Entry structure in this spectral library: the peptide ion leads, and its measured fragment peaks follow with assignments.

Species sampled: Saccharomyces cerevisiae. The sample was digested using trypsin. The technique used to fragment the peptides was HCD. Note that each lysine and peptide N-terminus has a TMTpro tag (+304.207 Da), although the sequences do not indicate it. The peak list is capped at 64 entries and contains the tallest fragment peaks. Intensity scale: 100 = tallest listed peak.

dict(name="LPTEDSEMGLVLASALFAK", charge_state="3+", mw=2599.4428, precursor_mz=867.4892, peaks=[(178.39,6),(185.16,5,"int. LV-CO"),(189.07,4,"int. MG"),(199.07,7,"int. SE-H2O"),(207.08,3),(212.10,3),(213.16,5,"int. LV"),(217.08,3,"int. SE"),(230.17,6),(254.15,4,"int. LAS-H2O"),(270.18,3,"int. GLV"),(272.16,3,"int. LAS"),(302.15,4,"int. MGL"),(305.21,6,"tag ion"),(314.10,3),(318.11,3,"int. EMG"),(364.22,5),(373.22,3),(388.29,4),(390.30,4,"a1"),(405.14,3,"int. SEMG"),(418.30,54,"b1"),(430.74,11),(443.18,5,"int. PTED"),(451.32,59,"y1"),(465.25,17),(474.25,14),(520.76,3),(521.35,3),(522.36,70,"y2"),(529.77,48),(538.78,33),(595.29,7),(604.30,24),(616.40,11,"b3"),(623.80,11),(632.30,3),(632.81,100),(641.24,3),(669.43,70,"y3"),(680.34,4),(689.35,25),(738.88,13),(739.38,13),(745.44,16,"b4"),(782.51,39,"y4"),(847.31,8),(853.55,15,"y5"),(860.47,28,"b5"),(929.49,11,"b6-H2O"),(940.58,20,"y6"),(947.50,13,"b6"),(960.40,4),(1011.62,14,"y7"),(1048.55,3,"a7"),(1058.53,13,"b7-H2O"),(1076.54,53,"b7"),(1124.70,9,"y8"),(1207.58,13,"b8"),(1246.59,3,"b9-H2O"),(1264.61,57,"b9"),(1349.70,3,"a10"),(1377.69,23,"b10"),(1476.76,10,"b11")])
Probability: 99%

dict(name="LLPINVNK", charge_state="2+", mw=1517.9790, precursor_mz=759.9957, peaks=[(120.08,37),(136.08,44),(154.16,10),(175.09,11),(175.12,25),(178.39,37),(178.40,60),(183.15,15),(217.13,11),(230.17,37),(232.14,72),(233.18,26),(284.12,9),(305.21,58,"tag ion"),(325.19,15,"int. PIN"),(348.26,13),(388.29,23),(390.30,22,"a1"),(418.30,100,"b1"),(427.30,15),(434.26,14),(451.32,97,"y1"),(475.32,14),(503.39,11,"a2"),(522.36,39),(531.38,68,"b2"),(538.35,11),(547.34,9),(563.30,10),(565.36,34,"y2"),(576.37,22),(577.27,24),(635.35,17),(660.43,11),(664.43,11,"y3"),(675.44,26),(713.52,10),(742.52,11),(754.42,10),(778.47,27,"y4"),(782.42,11),(820.39,23),(856.56,10),(923.43,12),(923.93,49),(988.61,43,"y6"),(989.61,75),(1024.99,9),(1051.01,22),(1052.99,11),(1053.51,10),(1059.51,41),(1060.01,76),(1060.50,46),(1062.02,38),(1063.02,65),(1064.51,41),(1102.70,27),(1357.85,9),(1358.66,20),(1358.85,25),(1362.67,9),(1362.86,28),(1364.87,30)])
Probability: 99%

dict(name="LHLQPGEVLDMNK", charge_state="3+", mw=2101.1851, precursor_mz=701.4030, peaks=[(110.07,13,"Imm-H"),(120.08,6),(136.08,6),(155.08,14,"int. PG"),(178.39,8),(178.40,26),(187.07,6,"int. GE"),(201.12,5,"int. EV-CO"),(229.12,6,"int. EV"),(230.17,11),(256.13,8),(264.18,9),(278.18,50,"b2^2"),(284.12,58,"int. PGE"),(286.14,6,"int. GEV"),(305.21,23,"tag ion"),(323.22,5),(334.72,19,"b3^2"),(343.24,20),(355.20,16),(383.19,29,"int. PGEV"),(384.76,14),(388.29,13),(390.30,8,"a1"),(395.16,4),(398.75,63,"b4^2"),(402.73,4),(418.30,49,"b1"),(451.32,39,"y1"),(468.28,5),(475.79,15,"b6^2"),(496.28,5,"int. PGEVL"),(526.31,13),(527.36,15,"a2"),(531.80,13,"b7-NH3^2"),(532.34,7),(540.31,51,"b7^2"),(548.34,4,"y2-NH3"),(554.35,5),(555.36,79,"b2"),(564.36,4),(565.36,45,"y2"),(575.85,4),(589.85,12,"b8^2"),(611.30,14,"int. PGEVLD"),(640.45,14,"a3"),(653.85,5,"y9^2"),(668.44,56,"b3"),(685.47,9),(696.40,40,"y3"),(703.90,10,"b10^2"),(768.51,11,"a4"),(794.40,6,"y4-NH3"),(796.50,100,"b4"),(803.46,16),(804.46,20),(811.43,64,"y4"),(916.54,8),(917.54,11),(924.51,41,"y5"),(1023.58,13,"y6"),(1079.62,8,"b7"),(1099.65,8),(1306.70,19,"y9")])
Probability: 99%

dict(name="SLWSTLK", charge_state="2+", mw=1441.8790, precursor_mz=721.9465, peaks=[(120.08,8),(136.08,5),(175.12,6),(178.40,68),(179.17,6),(230.17,28),(232.18,10),(233.18,16),(305.21,32,"tag ion"),(323.22,5),(364.25,10,"a1"),(388.29,7),(392.25,55,"b1"),(451.32,82,"y1"),(477.33,12,"a2"),(487.32,8,"b2-H2O"),(505.33,58,"b2"),(564.40,41,"y2"),(611.35,4),(644.37,4),(663.42,22,"a3"),(665.45,31,"y3"),(691.41,37,"b3"),(699.94,5),(712.94,10,"prec-H2O^2"),(734.47,6,"y4-H2O"),(743.91,10),(744.41,11),(750.45,6,"a4"),(752.48,64,"y4"),(760.43,9,"b4-H2O"),(775.45,6),(777.43,4),(778.44,35,"b4"),(786.46,4),(851.49,6,"a5"),(861.48,26,"b5-H2O"),(879.49,43,"b5"),(921.54,4,"y5-NH3"),(938.56,57,"y5"),(948.55,5),(964.57,9,"a6"),(974.56,25,"b6-H2O"),(977.54,4),(992.57,29,"b6"),(1010.58,6),(1051.65,15,"y6"),(1120.68,4),(1138.68,26),(1210.71,13),(1213.72,10),(1246.73,4),(1248.75,4),(1252.73,4),(1257.74,4),(1263.74,10),(1264.74,10),(1267.74,4),(1269.74,5),(1280.76,23),(1281.75,100),(1285.76,45),(1287.77,57),(1288.21,4)])
Probability: 99%